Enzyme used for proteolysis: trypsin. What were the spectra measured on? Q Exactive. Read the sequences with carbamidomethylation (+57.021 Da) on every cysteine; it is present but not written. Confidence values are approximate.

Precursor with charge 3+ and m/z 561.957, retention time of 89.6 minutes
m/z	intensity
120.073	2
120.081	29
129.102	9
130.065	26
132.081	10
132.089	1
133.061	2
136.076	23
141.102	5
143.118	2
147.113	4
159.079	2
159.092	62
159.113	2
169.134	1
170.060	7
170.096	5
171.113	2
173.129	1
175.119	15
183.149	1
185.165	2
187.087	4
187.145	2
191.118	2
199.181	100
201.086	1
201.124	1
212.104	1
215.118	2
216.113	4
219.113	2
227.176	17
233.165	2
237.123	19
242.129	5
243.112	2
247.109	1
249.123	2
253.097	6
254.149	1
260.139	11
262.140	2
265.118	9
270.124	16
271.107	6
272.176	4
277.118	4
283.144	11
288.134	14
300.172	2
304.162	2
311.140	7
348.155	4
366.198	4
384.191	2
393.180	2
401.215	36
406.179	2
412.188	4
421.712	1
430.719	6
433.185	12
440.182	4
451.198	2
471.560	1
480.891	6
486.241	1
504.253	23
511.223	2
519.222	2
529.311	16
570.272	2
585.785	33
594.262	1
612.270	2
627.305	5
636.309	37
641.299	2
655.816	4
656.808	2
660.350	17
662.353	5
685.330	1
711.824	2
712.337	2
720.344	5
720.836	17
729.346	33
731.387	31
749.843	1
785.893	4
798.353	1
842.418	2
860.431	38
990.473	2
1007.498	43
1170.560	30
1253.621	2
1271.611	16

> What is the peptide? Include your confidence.
1. LIWTYFEAMKPER	99%

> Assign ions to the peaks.
F immonium	120.081
Y immonium	136.076
W immonium	159.092
y1	175.119
a2	199.181
internal-EA	201.086
b2	227.176
internal-TY-CO	237.123
internal-TY-H2O	247.109
internal-FE-CO	249.123
internal-WT-CO	260.139
internal-TY	265.118
internal-WT-H2O	270.124
internal-IW-CO	272.176
internal-FE	277.118
internal-YF-CO	283.144
internal-WT	288.134
internal-IW	300.172
y2	304.162
internal-YF	311.140
internal-FEA	348.155
y6++	366.198
y3-NH3	384.191
y3	401.215
internal-TYF	412.188
y7-H2O++	421.712
y7++	430.719
internal-WTY-H2O	433.185
internal-YFE	440.182
internal-WTY	451.198
internal-MKPE	486.241
y8++	504.253
internal-YFEA	511.223
y4	529.311
y9++	585.785
y10-H2O++	627.305
y10++	636.309
y5	660.350
y11-H2O++	720.344
y11-NH3++	720.836
y11++	729.346
y6	731.387
y12++	785.893
y7-H2O	842.418
y7	860.431
y8-NH3	990.473
y8	1007.498
y9	1170.560
y10	1271.611

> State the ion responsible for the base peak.
The signal at m/z 199.181 is annotated a2: the first 2 residues (LI), charge 1+, minus CO.

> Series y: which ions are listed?
y1, y2, y3, y4, y5, y6, y7, y8, y9, y10, y11 and y12.